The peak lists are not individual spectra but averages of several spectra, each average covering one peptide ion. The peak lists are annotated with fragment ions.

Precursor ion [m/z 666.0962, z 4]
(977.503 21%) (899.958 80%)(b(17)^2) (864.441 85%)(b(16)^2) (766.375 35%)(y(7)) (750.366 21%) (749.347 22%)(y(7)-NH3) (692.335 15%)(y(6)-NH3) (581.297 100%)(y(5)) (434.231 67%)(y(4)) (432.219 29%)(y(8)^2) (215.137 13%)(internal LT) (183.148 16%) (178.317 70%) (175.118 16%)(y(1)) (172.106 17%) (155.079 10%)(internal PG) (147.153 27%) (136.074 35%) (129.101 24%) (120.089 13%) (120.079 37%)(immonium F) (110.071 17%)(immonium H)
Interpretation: KLGLTN(deam)TTFQTVHGLDAPGQFSTAR
Confidence: 0.90
Lower-ranked matches: -
Monoisotopic mass: 2660.3558 Da | Intensity explained: 68% | Protein's organism: Escherichia coli | Order taken from the database: K1-D16, G19-Q20, S22-A24

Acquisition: Species of origin: Escherichia coli. Peptide fragmentation: HCD.